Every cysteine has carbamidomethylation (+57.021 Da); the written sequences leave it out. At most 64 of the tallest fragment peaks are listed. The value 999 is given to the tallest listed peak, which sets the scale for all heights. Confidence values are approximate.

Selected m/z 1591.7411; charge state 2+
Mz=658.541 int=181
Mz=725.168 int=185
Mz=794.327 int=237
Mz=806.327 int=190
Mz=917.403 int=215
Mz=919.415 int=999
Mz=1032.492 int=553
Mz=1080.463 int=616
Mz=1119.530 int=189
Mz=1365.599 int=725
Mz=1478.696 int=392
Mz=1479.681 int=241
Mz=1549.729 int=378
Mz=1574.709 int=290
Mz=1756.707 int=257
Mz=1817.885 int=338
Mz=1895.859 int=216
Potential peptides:
  [+26.0157]-FSTSNDQIISPASQMALGDIYANNNQNDK (confidence 40%)
Measured neutral mass: 3181.468 Da
Peak assignments: y8+ (917.403); y9+ (1080.463); y12+ (1365.599); y13+ (1478.696); y14+ (1549.729); y17+ (1895.859); b7+ (806.327); b8+ (919.415); b9+ (1032.492); b10+ (1119.530); b17+ (1817.885)

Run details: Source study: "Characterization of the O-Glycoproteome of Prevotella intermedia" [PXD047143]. Species: Prevotella intermedia ATCC 25611 = DSM 20706. Sample conditions: strain: ATCC 25611. For digestion, trypsin was used. Data were collected on Orbitrap Fusion Lumos.